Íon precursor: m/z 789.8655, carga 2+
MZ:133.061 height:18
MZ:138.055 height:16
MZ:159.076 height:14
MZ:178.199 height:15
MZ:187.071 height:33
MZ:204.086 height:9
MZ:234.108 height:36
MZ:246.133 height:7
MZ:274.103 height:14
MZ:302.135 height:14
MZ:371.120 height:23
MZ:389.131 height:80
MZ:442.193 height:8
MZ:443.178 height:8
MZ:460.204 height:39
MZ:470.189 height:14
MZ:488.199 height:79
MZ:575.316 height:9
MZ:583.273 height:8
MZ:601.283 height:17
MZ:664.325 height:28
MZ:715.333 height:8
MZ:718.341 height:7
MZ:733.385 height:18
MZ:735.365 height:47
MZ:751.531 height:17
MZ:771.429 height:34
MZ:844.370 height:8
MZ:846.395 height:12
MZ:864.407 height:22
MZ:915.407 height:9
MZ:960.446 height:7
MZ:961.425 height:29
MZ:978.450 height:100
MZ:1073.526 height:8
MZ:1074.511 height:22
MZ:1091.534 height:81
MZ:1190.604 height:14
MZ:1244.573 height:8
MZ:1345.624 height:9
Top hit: DASDVINEAKSNTTN
Confidence: near certain
Could also be: -
Theoretical neutral mass: 1577.7169 Da | Error: -0.3 ppm | Backbone bonds with an ion: 11 of 14 | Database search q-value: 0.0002 | Source protein: Uncharacterized protein (LOC112272658, A0A2K1IX92) | Position in protein: 201-215 | Order not shown by the fragments: D1-A2, K10-N12
Ion assignments: 133.061 = y1; 234.108 = y2; 664.325 = y6; 735.365 = y7; 864.407 = y8; 978.450 = y9; 1091.534 = y10; 1190.604 = y11; 187.071 = b2; 274.103 = b3; 389.131 = b4; 488.199 = b5; 601.283 = b6; 715.333 = b7; 844.370 = b8; 915.407 = b9; 1244.573 = b12; 1345.624 = b13; 718.341 = y7-NH3; 846.395 = y8-H2O; 960.446 = y9-H2O; 961.425 = y9-NH3; 1073.526 = y10-H2O; 1074.511 = y10-NH3; 371.120 = b4-H2O; 470.189 = b5-H2O; 583.273 = b6-H2O; 159.076 = a2; 460.204 = a5; 302.135 = int SDV

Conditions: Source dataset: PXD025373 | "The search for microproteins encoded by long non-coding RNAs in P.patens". organism=Physcomitrium patens. Endogenous peptide extraction as described previously; LC-MS/MS on a Q Exactive HF. These are peptides measured without any protease digest. Acquisition: HCD on Q Exactive HF.